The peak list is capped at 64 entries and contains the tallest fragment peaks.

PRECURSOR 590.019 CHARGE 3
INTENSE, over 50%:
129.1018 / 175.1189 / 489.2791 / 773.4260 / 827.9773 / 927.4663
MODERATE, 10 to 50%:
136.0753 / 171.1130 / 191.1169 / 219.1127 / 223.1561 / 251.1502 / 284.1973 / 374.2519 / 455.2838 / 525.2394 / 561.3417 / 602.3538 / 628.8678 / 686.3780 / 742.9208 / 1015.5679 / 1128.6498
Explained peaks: [(175.1189, "y1"), (374.2519, "y3"), (489.2791, "y4"), (602.3538, "y5"), (773.4260, "y7"), (1015.5679, "y9"), (1128.6498, "y10"), (628.8678, "y11(2+)"), (686.3780, "y12(2+)"), (742.9208, "y13(2+)"), (827.9773, "y15(2+)"), (171.1130, "b2"), (284.1973, "b3")]
Best match: LGLLDKLELGNLDAKR
ID confidence: fairly high
PTMs: none; Chemical formula: C78H138N22O24; Calculated monoisotopic mass: 1767.0254 Da; Intensity explained: 62%; Backbone bonds with an ion: 12 of 15; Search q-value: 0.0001; Protein match: GDP-mannose 4,6-dehydratase (gmd, Q88LX8); Location: 215-230; Taxon: Pseudomonas putida; Precursor neutral mass: 1767.035 Da; Order taken from the database: E8-L9, G10-N11, A14-K15

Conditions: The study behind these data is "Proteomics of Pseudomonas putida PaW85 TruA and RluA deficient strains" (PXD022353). The sample was taken from Pseudomonas putida KT2440. Sample conditions: strain: PaW85 (KT2440 isogenic); material: whole cells; genotype: wild type; medium: M9 glucose + casamino acids; time: mid-log phase. Protease used: trypsin. Data acquired on LTQ Orbitrap XL.